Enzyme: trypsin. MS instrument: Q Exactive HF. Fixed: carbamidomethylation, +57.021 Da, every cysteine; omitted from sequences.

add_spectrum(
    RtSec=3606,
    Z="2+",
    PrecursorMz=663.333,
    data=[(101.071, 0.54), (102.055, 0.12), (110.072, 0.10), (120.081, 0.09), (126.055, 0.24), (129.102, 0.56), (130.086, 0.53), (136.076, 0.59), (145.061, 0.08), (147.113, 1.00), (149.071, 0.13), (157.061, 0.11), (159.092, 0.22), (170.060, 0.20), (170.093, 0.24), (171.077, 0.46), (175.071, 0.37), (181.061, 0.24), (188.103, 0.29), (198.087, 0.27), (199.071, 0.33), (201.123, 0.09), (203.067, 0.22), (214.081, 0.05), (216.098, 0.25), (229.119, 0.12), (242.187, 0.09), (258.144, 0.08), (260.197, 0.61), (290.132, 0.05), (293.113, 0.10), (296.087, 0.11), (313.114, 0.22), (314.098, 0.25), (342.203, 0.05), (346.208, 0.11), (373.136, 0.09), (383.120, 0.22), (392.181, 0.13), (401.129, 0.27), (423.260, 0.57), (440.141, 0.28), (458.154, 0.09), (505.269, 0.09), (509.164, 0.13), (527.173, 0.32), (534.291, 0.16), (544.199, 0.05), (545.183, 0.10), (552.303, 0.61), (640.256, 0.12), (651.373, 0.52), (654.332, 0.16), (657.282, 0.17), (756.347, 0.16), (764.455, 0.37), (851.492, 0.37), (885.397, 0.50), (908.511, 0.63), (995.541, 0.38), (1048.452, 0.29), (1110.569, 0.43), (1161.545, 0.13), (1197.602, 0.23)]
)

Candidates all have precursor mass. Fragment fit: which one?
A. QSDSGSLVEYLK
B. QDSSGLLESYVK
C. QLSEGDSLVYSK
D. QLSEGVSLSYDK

A, namely QSDSGSLVEYLK. Matching the b and y ions to the spectrum gives 12 for A, 5 for B, 2 for C and 2 for D.

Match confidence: almost certain
Peak identities: [(147.113, "y1"), (908.511, "y8"), (260.197, "y2"), (552.303, "y4"), (136.076, "immonium Y"), (423.260, "y3"), (129.102, "y1-H2O"), (101.071, "a1"), (130.086, "y1-NH3"), (651.373, "y5"), (885.397, "b9-H2O"), (1110.569, "y10"), (995.541, "y9"), (851.492, "y7"), (175.071, "int SD-CO"), (764.455, "y6"), (199.071, "b2-NH3"), (188.103, "a2"), (1048.452, "b10-H2O"), (401.129, "b4-NH3"), (198.087, "b2-H2O"), (216.098, "b2"), (314.098, "b3-NH3"), (1197.602, "y11"), (203.067, "int SD"), (313.114, "b3-H2O"), (657.282, "b7-H2O"), (756.347, "b8-H2O"), (534.291, "y4-H2O"), (654.332, "precursor-H2O++"), (392.181, "int VEY"), (1161.545, "b11-H2O"), (102.055, "immonium E"), (229.119, "int VE"), (545.183, "b6-NH3"), (293.113, "int EY"), (505.269, "int LVEY"), (242.187, "y2-H2O"), (458.154, "b5-NH3"), (201.123, "int SL"), (145.061, "int SG"), (258.144, "int GSL"), (544.199, "b6-H2O"), (342.203, "int LVE")]